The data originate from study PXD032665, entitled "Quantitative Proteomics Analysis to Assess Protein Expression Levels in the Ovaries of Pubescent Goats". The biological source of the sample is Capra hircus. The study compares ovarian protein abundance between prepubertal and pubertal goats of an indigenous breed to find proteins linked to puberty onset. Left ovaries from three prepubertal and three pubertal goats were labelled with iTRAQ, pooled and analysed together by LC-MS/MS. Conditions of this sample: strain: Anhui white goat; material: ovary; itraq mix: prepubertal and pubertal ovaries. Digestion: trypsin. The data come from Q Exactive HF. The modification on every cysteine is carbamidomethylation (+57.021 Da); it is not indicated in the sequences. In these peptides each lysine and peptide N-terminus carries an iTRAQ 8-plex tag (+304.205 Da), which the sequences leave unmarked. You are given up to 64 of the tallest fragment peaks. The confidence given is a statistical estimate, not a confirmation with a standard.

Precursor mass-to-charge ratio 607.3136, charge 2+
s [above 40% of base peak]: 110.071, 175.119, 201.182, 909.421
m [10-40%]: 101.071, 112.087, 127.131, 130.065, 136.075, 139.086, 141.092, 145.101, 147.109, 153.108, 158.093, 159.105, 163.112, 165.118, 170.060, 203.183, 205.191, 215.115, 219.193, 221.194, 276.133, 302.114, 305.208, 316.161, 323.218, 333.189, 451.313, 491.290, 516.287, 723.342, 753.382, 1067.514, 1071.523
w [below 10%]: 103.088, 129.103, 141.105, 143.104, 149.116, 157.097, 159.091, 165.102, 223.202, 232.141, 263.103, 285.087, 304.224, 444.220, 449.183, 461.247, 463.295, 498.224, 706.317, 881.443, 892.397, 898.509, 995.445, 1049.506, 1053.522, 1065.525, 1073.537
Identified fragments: 175.119 [y1], 232.141 [y2], 333.189 [y3], 461.247 [y4], 723.342 [y6], 491.290 [b1], 753.382 [b3], 881.443 [b4], 158.093 [y1-NH3], 215.115 [y2-NH3], 316.161 [y3-NH3], 444.220 [y4-NH3], 706.317 [y6-NH3], 463.295 [a1], 101.071 [Imm-Q], 112.087 [Imm-R-NH3], 159.091 [Imm-W]
Best match: WDFQTGR
Est. probability: 95%
Not ruled out: none close
Mods: only the fixed ones | Formula: C48[13C]7H80N15[15N]O15 | Calculated monoisotopic mass: 1212.6194 Da | Mass error: -5.6 ppm | Explained intensity: 25% | Bond coverage: 5 of 6 | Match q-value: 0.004 | Protein: Pyruvate dehydrogenase phosphatase regulatory subunit, mitochondrial (PDPR, A0A452EW56) | Observed mass: 1212.613 Da | Stretches of unproven order: D2-F3